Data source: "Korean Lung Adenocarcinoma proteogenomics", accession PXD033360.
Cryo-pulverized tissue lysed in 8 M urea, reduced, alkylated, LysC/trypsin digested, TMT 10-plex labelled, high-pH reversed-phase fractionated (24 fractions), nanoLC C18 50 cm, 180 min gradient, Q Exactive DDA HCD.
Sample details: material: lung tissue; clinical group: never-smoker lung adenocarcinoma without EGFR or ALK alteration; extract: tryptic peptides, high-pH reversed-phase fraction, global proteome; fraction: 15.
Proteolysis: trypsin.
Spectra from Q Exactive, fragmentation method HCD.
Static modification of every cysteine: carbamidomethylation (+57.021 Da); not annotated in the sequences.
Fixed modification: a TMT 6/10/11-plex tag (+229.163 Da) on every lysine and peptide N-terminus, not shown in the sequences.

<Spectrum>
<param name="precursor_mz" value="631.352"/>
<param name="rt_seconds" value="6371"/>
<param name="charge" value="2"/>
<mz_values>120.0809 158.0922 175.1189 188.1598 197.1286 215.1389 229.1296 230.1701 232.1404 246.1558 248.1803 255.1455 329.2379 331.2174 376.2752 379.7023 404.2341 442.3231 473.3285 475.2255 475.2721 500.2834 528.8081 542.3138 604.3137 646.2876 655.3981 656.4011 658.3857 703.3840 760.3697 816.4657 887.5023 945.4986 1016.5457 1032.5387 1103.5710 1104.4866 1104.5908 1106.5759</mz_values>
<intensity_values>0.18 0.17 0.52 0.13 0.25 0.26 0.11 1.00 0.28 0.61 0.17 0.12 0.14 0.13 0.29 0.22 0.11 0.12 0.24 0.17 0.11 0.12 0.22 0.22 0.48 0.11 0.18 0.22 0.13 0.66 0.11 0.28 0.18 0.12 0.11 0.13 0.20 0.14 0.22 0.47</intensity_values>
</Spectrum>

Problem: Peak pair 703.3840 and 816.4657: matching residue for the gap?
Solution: The separation is 113.0817, consistent with leucine or isoleucine (L/I) at residue mass 113.0841.

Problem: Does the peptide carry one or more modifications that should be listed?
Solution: Yes, deamidation on Q8.

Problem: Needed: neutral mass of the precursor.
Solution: Evaluating 2 × (m/z − 1.00728) gives 1260.689 Da.

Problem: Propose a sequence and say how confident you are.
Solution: SSAEVIAQ(+0.98)AR
Chance of being right: 99%

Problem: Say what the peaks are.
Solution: y1 = 175.1189; y2 = 246.1558; y6 = 658.3857; y9 = 945.4986; b2 = 404.2341; b3 = 475.2721; b4 = 604.3137; b5 = 703.3840; b6 = 816.4657; b7 = 887.5023; b8 = 1016.5457; y1-NH3 = 158.0922; y2-NH3 = 229.1296; tag ion = 230.1701

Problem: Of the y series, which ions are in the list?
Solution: y1, y2, y6 and y9.

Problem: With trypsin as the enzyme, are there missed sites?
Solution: Missed cleavages: none.